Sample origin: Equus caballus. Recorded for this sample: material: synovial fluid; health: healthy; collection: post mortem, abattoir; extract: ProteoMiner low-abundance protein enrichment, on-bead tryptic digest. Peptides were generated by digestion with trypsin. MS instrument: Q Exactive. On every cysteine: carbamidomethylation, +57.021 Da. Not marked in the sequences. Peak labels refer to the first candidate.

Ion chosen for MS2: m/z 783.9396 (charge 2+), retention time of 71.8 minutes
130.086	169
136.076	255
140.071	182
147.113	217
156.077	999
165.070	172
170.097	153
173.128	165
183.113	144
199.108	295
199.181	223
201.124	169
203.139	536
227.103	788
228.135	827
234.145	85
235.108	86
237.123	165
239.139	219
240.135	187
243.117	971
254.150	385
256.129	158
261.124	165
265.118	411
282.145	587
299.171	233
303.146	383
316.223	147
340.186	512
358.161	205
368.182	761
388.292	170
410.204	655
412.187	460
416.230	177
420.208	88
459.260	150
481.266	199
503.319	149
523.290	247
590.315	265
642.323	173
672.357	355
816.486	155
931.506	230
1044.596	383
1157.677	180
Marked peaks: y1 = 147.11 | y3 = 388.29 | y4 = 503.32 | y7 = 816.49 | y8 = 931.51 | y9 = 1044.60 | y10 = 1157.68 | b3 = 282.15 | b4 = 410.20 | b5 = 523.29 | y1-17 = 130.09 | b3-17 = 265.12 | a3 = 254.15 | int. AVQ = 299.17 | int. LDE = 358.16
Match: [Gln->pyro-Glu]-QAVQILDELADKLK
Match confidence: high, 99%
PTMs: cyclisation to pyroglutamate on the N-terminus
Theoretical neutral mass: 1565.8665 Da
Precursor error: -1.2 ppm
Bond coverage: 8 of 13
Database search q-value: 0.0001
Protein match: Endophilin-A2 (SH3GL1, A0A3Q2H1S2)
Measured neutral mass: 1565.865 Da